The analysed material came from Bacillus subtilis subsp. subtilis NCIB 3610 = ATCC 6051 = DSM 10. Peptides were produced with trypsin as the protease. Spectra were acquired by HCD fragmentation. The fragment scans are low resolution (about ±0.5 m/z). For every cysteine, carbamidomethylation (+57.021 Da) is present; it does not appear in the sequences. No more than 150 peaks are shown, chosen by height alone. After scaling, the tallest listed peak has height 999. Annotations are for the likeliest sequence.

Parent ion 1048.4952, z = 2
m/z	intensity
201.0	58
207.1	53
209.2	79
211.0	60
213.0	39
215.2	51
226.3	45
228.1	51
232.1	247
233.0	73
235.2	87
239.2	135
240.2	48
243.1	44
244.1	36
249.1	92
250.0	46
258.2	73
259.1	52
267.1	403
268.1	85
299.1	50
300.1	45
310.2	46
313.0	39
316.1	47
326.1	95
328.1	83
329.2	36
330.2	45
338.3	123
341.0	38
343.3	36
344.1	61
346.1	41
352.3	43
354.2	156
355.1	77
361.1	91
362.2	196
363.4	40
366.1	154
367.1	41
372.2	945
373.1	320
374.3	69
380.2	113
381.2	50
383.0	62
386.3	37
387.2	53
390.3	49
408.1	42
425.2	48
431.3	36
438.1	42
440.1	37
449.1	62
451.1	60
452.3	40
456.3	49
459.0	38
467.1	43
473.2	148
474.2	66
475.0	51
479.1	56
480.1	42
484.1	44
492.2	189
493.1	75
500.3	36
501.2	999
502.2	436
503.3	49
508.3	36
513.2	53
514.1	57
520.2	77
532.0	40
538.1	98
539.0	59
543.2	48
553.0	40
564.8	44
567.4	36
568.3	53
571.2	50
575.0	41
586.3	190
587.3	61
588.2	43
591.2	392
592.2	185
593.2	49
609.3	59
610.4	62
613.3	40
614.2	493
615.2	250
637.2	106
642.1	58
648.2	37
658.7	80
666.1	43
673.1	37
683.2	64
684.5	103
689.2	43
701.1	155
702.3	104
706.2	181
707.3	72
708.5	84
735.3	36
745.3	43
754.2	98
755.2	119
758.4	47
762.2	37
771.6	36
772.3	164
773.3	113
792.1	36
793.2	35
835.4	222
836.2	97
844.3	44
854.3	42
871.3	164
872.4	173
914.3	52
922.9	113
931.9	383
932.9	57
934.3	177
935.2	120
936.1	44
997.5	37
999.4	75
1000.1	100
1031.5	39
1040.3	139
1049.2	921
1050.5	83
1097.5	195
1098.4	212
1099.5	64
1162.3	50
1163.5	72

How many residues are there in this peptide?
It has 18 residues.

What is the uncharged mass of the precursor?
Evaluating 2 × (m/z − 1.00728) gives 2094.976 Da.

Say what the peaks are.
232.1 y(2), 361.1 y(3), 492.2 y(4), 591.2 y(5), 706.2 y(6), 835.4 y(7), 934.3 y(8), 1097.5 y(9), 931.9 y(16)^2, 235.2 b(2), 372.2 b(3), 501.2 b(4), 614.2 b(5), 772.3 b(7), 871.3 b(8), 999.4 b(9), 354.2 b(3)-18, 683.2 b(6)-18, 207.1 a(2), 473.2 a(4), 586.3 a(5), 373.1 b(3)+i, 493.1 y(4)+i, 502.2 b(4)+i, 592.2 y(5)+i, 615.2 b(5)+i, 707.3 y(6)+i, 836.2 y(7)+i, 935.2 y(8)+i

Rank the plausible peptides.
{"YAHEISAVQYVEDVMEGR": 0.99}

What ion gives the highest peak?
m/z 501.2, ion b(4), the first 4 residues (YAHE), charge 1+.

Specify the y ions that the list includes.
y2, y3, y4, y5, y6, y7, y8, y9 and y16.